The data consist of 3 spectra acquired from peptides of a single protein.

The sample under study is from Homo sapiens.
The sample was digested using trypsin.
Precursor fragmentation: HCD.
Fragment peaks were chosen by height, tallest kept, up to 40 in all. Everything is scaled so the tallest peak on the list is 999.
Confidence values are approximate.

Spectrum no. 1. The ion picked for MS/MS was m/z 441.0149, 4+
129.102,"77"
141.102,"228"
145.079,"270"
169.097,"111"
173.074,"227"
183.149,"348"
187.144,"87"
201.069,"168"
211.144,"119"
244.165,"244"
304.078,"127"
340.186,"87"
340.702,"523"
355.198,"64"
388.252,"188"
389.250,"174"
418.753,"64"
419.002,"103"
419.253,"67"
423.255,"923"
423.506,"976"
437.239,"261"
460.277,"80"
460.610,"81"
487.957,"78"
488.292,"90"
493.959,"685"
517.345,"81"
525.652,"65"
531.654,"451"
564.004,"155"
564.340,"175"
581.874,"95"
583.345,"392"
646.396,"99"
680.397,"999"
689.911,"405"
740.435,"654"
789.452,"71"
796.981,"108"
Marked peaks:
- 389.250: y3+
- 517.345: y4+
- 581.874: y9++
- 388.252: y9+++
- 646.396: y10++
- 689.911: y11++
- 460.277: y11+++
- 740.435: y12++
- 493.959: y12+++
- 796.981: y13++
- 531.654: y13+++
- 564.004: y14+++
- 423.255: y14++++
- 169.097: b2+
- 141.102: a2+
- 423.506: y14++++ iso1
- 460.610: y11+++ iso1
- 564.340: y14+++ iso1
Top hit: APITSEFRKTIKLTR
Certainty: near certain

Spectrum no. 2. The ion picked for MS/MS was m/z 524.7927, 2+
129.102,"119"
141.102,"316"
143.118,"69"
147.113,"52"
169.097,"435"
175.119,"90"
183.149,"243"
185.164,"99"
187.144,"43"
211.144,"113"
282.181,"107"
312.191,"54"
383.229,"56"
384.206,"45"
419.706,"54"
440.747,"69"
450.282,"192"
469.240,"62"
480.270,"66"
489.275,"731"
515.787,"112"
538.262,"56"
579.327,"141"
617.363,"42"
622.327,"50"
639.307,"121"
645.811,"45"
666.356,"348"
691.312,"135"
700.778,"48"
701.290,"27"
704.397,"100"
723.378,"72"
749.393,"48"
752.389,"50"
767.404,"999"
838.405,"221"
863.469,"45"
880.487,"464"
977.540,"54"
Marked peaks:
- 147.113: y1+
- 450.282: y3+
- 579.327: y4+
- 666.356: y5+
- 767.404: y6+
- 384.206: y6++
- 880.487: y7+
- 440.747: y7++
- 977.540: y8+
- 489.275: y8++
- 169.097: b2+
- 282.181: b3+
- 383.229: b4+
- 129.102: y1-H2O+
- 749.393: y6-H2O+
- 863.469: y7-NH3+
- 480.270: y8-H2O++
- 141.102: a2+
- 515.787: prec-H2O++
- 183.149: internal PI-CO
- 211.144: internal PI
- 312.191: internal PIT
Top hit: APITSEFRK
Certainty: near certain

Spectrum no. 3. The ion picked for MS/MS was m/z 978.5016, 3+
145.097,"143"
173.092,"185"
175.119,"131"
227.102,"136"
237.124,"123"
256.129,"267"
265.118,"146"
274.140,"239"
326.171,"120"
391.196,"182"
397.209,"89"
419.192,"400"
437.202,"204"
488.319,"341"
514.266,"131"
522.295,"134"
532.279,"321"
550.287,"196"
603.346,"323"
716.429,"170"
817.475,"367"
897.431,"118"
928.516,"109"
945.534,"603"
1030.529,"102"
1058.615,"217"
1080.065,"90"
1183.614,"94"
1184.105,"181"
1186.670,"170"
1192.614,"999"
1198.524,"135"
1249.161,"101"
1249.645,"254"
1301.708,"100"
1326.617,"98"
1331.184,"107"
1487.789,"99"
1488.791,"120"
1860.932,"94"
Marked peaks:
- 175.119: y1+
- 488.319: y4+
- 603.346: y5+
- 716.429: y6+
- 817.475: y7+
- 945.534: y8+
- 1058.615: y9+
- 1186.670: y10+
- 1301.708: y11+
- 1487.789: y12+
- 1192.614: y20++
- 1249.161: y21++
- 173.092: b2+
- 274.140: b3+
- 437.202: b4+
- 550.287: b5+
- 928.516: y8-NH3+
- 1183.614: y20-H2O++
- 1184.105: y20-NH3++
- 256.129: b3-H2O+
- 419.192: b4-H2O+
- 532.279: b5-H2O+
- 145.097: a2+
- 522.295: a5+
- 227.102: internal PE
- 237.124: internal TY-CO
- 265.118: internal TY
- 326.171: internal PEV
- 397.209: internal PEVA
- 1488.791: y12+ iso1
Top hit: TATYLPEVAKEQDWDQIQTIDSLLR
Certainty: near certain

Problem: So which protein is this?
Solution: AMMECR1-like protein (AMMECR1L, Q6DCA0).

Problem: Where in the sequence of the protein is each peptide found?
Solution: TATYLPEVAKEQDWDQIQTIDSLLR (230-254), APITSEFRK (260-268), APITSEFRKTIKLTR (260-274).

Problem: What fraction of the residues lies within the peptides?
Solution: They cover 13% of the protein, 40 of its 310 residues.